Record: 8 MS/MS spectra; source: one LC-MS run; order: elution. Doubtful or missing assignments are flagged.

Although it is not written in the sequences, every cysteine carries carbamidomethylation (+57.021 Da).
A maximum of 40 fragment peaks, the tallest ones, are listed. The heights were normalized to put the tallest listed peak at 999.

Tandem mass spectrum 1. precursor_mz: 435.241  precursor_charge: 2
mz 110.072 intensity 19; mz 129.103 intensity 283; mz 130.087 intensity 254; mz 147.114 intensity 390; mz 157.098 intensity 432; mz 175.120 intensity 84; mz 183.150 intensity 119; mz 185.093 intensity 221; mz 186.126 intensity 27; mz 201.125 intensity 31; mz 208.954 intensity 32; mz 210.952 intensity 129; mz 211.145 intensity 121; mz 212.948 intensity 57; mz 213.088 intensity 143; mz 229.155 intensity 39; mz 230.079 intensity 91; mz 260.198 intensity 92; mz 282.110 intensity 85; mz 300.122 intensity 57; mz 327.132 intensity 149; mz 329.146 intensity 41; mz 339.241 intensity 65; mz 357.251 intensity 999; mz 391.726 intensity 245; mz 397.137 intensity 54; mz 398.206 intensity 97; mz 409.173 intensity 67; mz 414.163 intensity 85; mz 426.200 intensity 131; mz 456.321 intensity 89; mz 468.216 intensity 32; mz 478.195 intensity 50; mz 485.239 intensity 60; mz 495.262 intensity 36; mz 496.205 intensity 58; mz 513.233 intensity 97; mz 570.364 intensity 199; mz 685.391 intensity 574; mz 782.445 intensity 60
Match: SPDNVPLK (99%)
Fragment assignments: 147.114 = y1; 260.198 = y2; 357.251 = y3; 456.321 = y4; 570.364 = y5; 685.391 = y6; 782.445 = y7; 391.726 = y7^2; 185.093 = b2; 300.122 = b3; 414.163 = b4; 513.233 = b5; 129.103 = y1-18; 130.087 = y1-17; 339.241 = y3-18; 282.110 = b3-18; 397.137 = b4-17; 496.205 = b5-17; 157.098 = a2; 485.239 = a5; 183.150 = internal-PL-28; 211.145 = internal-PL; 213.088 = internal-PD; 230.079 = internal-DN; 327.132 = internal-PDN; 329.146 = internal-DNV; 426.200 = internal-PDNV

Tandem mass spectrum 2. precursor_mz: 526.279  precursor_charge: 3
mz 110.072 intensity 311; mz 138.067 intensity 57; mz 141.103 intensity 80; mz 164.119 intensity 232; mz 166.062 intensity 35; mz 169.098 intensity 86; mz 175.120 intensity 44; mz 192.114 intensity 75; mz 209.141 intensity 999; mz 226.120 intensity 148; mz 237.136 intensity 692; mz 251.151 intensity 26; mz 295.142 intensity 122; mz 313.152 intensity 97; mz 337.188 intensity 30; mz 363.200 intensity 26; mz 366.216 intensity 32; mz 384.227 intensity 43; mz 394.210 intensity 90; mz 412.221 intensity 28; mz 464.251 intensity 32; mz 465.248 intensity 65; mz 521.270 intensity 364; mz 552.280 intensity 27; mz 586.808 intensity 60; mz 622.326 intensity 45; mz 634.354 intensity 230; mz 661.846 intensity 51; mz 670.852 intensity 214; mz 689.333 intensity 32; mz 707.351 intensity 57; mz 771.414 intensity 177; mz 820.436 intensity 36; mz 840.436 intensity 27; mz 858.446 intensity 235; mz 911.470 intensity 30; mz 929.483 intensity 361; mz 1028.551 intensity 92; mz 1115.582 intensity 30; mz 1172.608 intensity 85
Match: HVPAGSVASHLGTTSR (99%)
Fragment assignments: 175.120 = y1; 363.200 = y3; 464.251 = y4; 521.270 = y5; 634.354 = y6; 771.414 = y7; 858.446 = y8; 929.483 = y9; 465.248 = y9^2; 1028.551 = y10; 1115.582 = y11; 1172.608 = y12; 586.808 = y12^2; 622.326 = y13^2; 670.852 = y14^2; 237.136 = b2; 840.436 = y8-18; 911.470 = y9-18; 661.846 = y14-18^2; 209.141 = a2; 141.103 = internal-PA-28; 169.098 = internal-PA; 226.120 = internal-PAG; 251.151 = internal-HL; 313.152 = internal-PAGS; 412.221 = internal-PAGSV; 110.072 = imm. H

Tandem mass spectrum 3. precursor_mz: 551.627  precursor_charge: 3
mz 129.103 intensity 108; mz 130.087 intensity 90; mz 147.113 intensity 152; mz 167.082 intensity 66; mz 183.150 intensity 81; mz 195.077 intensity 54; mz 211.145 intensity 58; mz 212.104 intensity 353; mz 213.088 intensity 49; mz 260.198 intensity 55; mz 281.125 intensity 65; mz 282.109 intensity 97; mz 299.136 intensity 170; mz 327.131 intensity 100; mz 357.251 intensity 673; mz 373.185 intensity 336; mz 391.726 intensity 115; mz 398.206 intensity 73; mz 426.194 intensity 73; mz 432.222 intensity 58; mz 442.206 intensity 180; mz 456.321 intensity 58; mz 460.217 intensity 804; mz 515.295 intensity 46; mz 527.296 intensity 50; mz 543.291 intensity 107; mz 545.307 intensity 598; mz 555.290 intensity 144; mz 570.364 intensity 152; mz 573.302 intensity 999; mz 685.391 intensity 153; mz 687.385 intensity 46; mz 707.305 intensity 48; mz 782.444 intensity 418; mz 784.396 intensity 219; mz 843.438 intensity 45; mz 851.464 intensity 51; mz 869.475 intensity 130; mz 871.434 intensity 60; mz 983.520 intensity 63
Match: RTDSIPNSPDNVPLK (99%)
Fragment assignments: 147.113 = y1; 260.198 = y2; 357.251 = y3; 456.321 = y4; 570.364 = y5; 685.391 = y6; 782.444 = y7; 391.726 = y7^2; 869.475 = y8; 983.520 = y9; 373.185 = b3; 460.217 = b4; 573.302 = b5; 784.396 = b7; 871.434 = b8; 129.103 = y1-18; 130.087 = y1-17; 851.464 = y8-18; 442.206 = b4-18; 555.290 = b5-18; 432.222 = a4; 545.307 = a5; 843.438 = a8; 183.150 = internal-IP-28; 211.145 = internal-IP; 212.104 = internal-PN; 213.088 = internal-PD; 281.125 = internal-PNS-18; 299.136 = internal-PNS; 327.131 = internal-PDN

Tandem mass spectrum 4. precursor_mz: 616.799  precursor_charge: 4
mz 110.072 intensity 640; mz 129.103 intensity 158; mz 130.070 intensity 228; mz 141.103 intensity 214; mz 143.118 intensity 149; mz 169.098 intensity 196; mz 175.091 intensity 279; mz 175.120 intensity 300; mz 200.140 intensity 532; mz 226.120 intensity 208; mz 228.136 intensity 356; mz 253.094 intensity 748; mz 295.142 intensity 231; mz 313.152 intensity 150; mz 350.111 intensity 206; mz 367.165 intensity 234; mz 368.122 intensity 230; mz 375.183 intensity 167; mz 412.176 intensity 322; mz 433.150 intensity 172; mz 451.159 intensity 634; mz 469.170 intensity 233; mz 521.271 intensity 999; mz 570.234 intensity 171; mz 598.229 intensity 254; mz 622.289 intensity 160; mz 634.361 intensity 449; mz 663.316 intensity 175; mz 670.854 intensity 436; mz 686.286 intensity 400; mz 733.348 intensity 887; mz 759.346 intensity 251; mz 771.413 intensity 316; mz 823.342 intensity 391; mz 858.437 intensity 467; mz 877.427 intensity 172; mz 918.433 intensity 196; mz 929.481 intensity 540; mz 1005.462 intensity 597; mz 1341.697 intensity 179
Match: M[Oxidation]APPGDTAMHVPAGSVASHLGTTSR (55%); or MAPPGDTAM[Oxidation]HVPAGSVASHLGTTSR (35%)
Same sequence; the site is what is uncertain.
Fragment assignments, assuming the first: 175.120 = y1; 521.271 = y5; 634.361 = y6; 771.413 = y7; 858.437 = y8; 929.481 = y9; 670.854 = y14^2; 686.286 = b7; 622.289 = b7-64; 759.346 = b16-18^2; 226.120 = internal-PAG; 313.152 = internal-PAGS; 367.165 = internal-PPGD; 110.072 = imm. H

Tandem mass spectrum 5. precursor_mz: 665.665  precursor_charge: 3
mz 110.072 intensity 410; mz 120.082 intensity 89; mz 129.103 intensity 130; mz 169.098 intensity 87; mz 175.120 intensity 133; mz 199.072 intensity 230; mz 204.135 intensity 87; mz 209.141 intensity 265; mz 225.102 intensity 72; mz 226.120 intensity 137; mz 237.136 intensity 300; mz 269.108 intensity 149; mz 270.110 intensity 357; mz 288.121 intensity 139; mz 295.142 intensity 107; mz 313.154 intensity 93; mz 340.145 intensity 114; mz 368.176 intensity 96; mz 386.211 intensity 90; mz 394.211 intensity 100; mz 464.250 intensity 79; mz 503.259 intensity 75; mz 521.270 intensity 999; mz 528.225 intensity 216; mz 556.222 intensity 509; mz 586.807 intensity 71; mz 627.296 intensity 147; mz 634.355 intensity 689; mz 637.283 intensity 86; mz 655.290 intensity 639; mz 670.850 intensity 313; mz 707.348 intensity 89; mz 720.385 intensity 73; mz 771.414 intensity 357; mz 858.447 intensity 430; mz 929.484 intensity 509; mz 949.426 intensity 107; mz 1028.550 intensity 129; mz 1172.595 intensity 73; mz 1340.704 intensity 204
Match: DTAMHVPAGSVASHLGTTSR (99%)
Fragment assignments: 175.120 = y1; 464.250 = y4; 521.270 = y5; 634.355 = y6; 771.414 = y7; 386.211 = y7^2; 858.447 = y8; 929.484 = y9; 1028.550 = y10; 586.807 = y12^2; 1340.704 = y14; 670.850 = y14^2; 720.385 = y15^2; 288.121 = b3; 556.222 = b5; 655.290 = b6; 503.259 = y5-18; 199.072 = b2-18; 270.110 = b3-18; 637.283 = b6-18; 949.426 = b10-18; 528.225 = a5; 627.296 = a6; 169.098 = internal-PA; 209.141 = internal-HV-28; 226.120 = internal-PAG; 237.136 = internal-HV; 269.108 = internal-MH; 313.154 = internal-PAGS; 340.145 = internal-AMH; 368.176 = internal-MHV; 110.072 = imm. H

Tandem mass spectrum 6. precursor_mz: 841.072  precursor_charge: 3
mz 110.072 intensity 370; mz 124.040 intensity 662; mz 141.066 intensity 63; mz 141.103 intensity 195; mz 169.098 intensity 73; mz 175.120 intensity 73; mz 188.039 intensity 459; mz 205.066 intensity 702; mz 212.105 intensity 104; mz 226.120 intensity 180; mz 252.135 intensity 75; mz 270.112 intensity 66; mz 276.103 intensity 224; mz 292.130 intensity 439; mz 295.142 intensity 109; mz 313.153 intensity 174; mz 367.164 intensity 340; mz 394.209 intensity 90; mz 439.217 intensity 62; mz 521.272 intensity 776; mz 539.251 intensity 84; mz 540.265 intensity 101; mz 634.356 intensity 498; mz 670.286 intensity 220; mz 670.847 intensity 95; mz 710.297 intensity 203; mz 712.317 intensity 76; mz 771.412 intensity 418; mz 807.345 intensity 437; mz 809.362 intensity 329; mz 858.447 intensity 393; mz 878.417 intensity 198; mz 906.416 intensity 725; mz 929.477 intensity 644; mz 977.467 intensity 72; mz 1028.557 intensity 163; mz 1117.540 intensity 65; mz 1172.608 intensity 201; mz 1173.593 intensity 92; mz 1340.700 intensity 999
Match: GM[Oxidation]APPGDTAMHVPAGSVASHLGTTSR (90%)
Fragment assignments: 175.120 = y1; 521.272 = y5; 634.356 = y6; 771.412 = y7; 858.447 = y8; 929.477 = y9; 1028.557 = y10; 1172.608 = y12; 1340.700 = y14; 670.847 = y14^2; 205.066 = b2; 276.103 = b3; 252.135 = y5-18^2; 141.066 = b2-64; 212.105 = b3-64; 141.103 = internal-AP-28; 169.098 = internal-AP; 226.120 = internal-PAG; 270.112 = internal-PGD; 313.153 = internal-PAGS; 367.164 = internal-PPGD; 439.217 = internal-AMHV; 539.251 = internal-PPGDTA; 110.072 = imm. H

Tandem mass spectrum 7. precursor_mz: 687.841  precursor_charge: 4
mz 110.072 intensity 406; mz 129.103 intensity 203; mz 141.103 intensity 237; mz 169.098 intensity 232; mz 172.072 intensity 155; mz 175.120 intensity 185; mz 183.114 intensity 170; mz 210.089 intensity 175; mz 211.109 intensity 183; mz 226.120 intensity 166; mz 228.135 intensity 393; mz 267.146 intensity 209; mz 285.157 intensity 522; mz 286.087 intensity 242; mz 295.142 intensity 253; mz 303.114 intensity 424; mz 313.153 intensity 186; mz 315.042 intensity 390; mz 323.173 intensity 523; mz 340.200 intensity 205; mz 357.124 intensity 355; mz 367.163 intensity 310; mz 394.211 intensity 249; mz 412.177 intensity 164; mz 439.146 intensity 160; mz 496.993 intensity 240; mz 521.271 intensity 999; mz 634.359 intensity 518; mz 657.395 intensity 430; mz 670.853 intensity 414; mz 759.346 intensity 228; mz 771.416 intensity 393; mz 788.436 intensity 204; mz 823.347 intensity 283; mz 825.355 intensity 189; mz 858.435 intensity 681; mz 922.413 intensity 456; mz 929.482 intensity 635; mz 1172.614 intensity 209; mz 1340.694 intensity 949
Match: LNGMAPPGDTAM[Oxidation]HVPAGSVASHLGTTSR (60%); or LNGM[Oxidation]APPGDTAMHVPAGSVASHLGTTSR (30%)
Same sequence; the site is what is uncertain.
Fragment assignments, assuming the first: 175.120 = y1; 521.271 = y5; 634.359 = y6; 771.416 = y7; 929.482 = y9; 1172.614 = y12; 1340.694 = y14; 670.853 = y14^2; 228.135 = b2; 285.157 = b3; 211.109 = b2-17; 267.146 = b3-18; 141.103 = internal-AP-28; 169.098 = internal-AP; 172.072 = internal-NG; 226.120 = internal-PAG; 303.114 = internal-NGM; 313.153 = internal-PAGS; 323.173 = internal-APPG; 367.163 = internal-PPGD; 110.072 = imm. H

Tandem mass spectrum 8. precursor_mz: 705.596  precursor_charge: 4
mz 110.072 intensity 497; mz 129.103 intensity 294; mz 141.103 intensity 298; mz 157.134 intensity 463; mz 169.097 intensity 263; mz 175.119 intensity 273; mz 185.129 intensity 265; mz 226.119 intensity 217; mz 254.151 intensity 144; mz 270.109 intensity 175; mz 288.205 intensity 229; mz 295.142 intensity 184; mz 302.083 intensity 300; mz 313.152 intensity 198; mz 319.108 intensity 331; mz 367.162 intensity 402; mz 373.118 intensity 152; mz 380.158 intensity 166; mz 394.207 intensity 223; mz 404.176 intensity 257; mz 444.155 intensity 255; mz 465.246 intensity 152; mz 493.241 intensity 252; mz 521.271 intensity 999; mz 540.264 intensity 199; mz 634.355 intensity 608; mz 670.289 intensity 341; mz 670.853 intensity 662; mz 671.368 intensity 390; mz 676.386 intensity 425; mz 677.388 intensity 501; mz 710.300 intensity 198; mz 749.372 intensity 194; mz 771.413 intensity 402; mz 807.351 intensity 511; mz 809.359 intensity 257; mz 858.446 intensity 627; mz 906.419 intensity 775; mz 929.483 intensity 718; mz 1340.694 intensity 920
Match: ALNGMAPPGDTAM[Oxidation]HVPAGSVASHLGTTSR (75%); or ALNGM[Oxidation]APPGDTAMHVPAGSVASHLGTTSR (15%)
Same sequence; the site is what is uncertain.
Fragment assignments, assuming the first: 175.119 = y1; 521.271 = y5; 634.355 = y6; 771.413 = y7; 858.446 = y8; 929.483 = y9; 465.246 = y9^2; 1340.694 = y14; 670.853 = y14^2; 185.129 = b2; 540.264 = b6-18; 906.419 = b10-18; 157.134 = a2; 141.103 = internal-AP-28; 169.097 = internal-AP; 226.119 = internal-PAG; 270.109 = internal-PGD; 313.152 = internal-PAGS; 367.162 = internal-PPGD; 110.072 = imm. H

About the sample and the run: The analysed material came from Homo sapiens. Tandem mass spectra were obtained by HCD.